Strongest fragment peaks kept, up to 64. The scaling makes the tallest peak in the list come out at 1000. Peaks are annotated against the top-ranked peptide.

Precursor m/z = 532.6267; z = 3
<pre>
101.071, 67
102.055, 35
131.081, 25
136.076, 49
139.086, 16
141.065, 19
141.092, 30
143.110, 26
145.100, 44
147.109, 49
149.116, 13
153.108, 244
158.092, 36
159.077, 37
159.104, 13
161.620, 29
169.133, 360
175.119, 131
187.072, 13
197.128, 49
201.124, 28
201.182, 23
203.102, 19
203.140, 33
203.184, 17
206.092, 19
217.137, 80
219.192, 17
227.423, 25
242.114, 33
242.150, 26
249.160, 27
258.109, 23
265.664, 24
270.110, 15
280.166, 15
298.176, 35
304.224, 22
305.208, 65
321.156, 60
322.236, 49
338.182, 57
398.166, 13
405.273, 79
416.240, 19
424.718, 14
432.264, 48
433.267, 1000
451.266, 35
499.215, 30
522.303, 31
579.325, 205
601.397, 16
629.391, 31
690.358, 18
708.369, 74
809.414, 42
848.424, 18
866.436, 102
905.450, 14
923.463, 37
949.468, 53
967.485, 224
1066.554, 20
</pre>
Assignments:
ion	m/z
y1 +R	175.12
y2 +Y	338.18
y3 +L	451.27
y4 +A	522.30
y5 +G	579.33
y6 +E	708.37
y7 +T	809.41
y8 +G	866.44
y9 +T	967.49
y10 +V	1066.55
b1 +[+304.2054]-Q	433.27
b3 +PV	629.39
y1-17	158.09
y2-17	321.16
y6-18	690.36
y8-18	848.42
y8-18^2	424.72
y9-18	949.47
a1	405.27
a3	601.40
int TG-28	131.08
int TG-18	141.07
int TG	159.08
int PV-28	169.13
int EG	187.07
int PV	197.13
int VT	201.12
int GAL	242.15
int EGA	258.11
int PVT-18	280.17
int PVT	298.18
immonium Q	101.07
immonium E	102.06
immonium Y	136.08
Peptide matches:
  [+304.2054]-QPVTGTEGALYR, secure
Residues whose order the peaks leave open: none

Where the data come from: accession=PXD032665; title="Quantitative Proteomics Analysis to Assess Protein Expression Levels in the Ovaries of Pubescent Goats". Sampled organism(s): Capra hircus. Sample conditions: strain: Anhui white goat; material: ovary; itraq mix: prepubertal and pubertal ovaries. Digestion of the proteins employed trypsin. Acquired on Q Exactive HF.